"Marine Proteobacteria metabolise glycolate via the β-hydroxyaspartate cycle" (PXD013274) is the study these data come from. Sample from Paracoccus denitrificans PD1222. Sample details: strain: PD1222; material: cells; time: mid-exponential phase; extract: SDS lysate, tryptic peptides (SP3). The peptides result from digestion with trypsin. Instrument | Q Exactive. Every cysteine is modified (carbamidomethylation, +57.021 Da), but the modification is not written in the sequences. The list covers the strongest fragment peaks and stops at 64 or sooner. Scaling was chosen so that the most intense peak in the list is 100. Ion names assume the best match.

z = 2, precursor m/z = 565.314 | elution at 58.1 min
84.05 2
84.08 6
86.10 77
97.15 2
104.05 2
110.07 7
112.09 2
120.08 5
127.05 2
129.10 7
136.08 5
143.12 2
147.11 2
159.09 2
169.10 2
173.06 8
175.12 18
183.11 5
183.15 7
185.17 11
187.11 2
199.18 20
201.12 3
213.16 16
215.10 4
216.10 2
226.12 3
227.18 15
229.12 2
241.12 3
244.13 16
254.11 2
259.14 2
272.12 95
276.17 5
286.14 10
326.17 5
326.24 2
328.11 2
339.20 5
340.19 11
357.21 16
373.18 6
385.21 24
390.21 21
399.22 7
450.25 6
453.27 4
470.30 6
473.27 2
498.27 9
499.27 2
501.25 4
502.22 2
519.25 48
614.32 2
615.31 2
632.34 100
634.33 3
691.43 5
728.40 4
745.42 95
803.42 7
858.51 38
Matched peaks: y(5) at 632.34; y(6) at 745.42; b(3) at 272.12; immonium L/I at 86.10; y(4) at 519.25; y(7) at 858.51; b(4) at 385.21; y(3) at 390.21; internal LL-CO at 199.18; y(1) at 175.12; a(3) at 244.13; internal VL at 213.16; a(4) at 357.21; internal LL at 227.18; internal VL-CO at 185.17; b(2) at 173.06; y(3)-NH3 at 373.18; y(2) at 276.17; y(6)-NH3 at 728.40; internal DV at 215.10; y(4)-H2O at 501.25; y(4)-NH3 at 502.22; internal DV-CO at 187.11; y(5)-NH3 at 615.31; internal VLL at 326.24; y(5)-H2O at 614.32; b(3)-H2O at 254.11; immonium R-NH3 at 112.09; immonium E-H2O at 84.05; internal NT at 216.10; y(2)-NH3 at 259.14
Peptide call: GDVLLLENTR - 99%
Chemical formula: C48H84N14O17
Calculated mass: 1128.6139 Da
Share of listed intensity explained: 82%
Cleavages seen: 8 of 9
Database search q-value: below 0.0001
Source protein: Phosphoglycerate kinase (pgk, A1B3B8)
Protein's organism: Paracoccus denitrificans
Measured neutral mass: 1128.613 Da